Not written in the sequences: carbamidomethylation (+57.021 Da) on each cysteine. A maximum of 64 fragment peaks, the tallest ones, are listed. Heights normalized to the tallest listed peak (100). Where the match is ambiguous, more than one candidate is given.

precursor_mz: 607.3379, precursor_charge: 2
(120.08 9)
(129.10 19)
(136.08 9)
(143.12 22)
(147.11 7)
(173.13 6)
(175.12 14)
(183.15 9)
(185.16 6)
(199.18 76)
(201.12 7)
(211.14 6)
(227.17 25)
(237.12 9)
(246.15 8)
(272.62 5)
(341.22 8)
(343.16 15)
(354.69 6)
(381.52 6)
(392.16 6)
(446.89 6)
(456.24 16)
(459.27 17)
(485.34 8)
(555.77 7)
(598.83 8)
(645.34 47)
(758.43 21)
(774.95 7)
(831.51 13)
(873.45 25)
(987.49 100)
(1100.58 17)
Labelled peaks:
m/z 175.12: y1 +R
m/z 246.15: y2 +A
m/z 459.27: y4 +NV
m/z 645.34: y5 +W
m/z 758.43: y6 +L
m/z 873.45: y7 +D
m/z 987.49: y8 +N
m/z 1100.58: y9 +L
m/z 227.17: b2 +LL
m/z 341.22: b3 +N
m/z 456.24: b4 +D
m/z 199.18: a2
m/z 343.16: int(LND)
Peptide call: LLNDLWNVAR - 99%
Modified residues: none
Elemental formula: C55H88N16O15
Calculated mass: 1212.6615 Da
Error: -0.2 ppm
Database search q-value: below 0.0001
From protein: DREV methyltransferase (metl-9, Q22123)
Species: Caenorhabditis elegans

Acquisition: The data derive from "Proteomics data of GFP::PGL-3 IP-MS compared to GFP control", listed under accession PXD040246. The specimen is from Caenorhabditis elegans. Embryo extracts incubated with GFP-Trap beads, washed, boiled in SDS buffer, SDS-PAGE and in-gel digestion; nanoLC (C18, 73-min gradient) on Orbitrap Exploris 480 with FAIMS Pro (CV -45/-65), DDA, label-free quantification. Sample conditions: material: embryos; treatment: heat stress (26 °C); extract: GFP-Trap immunoprecipitation. Protease for the digest: trypsin. Acquisition: HCD on Orbitrap Exploris 480.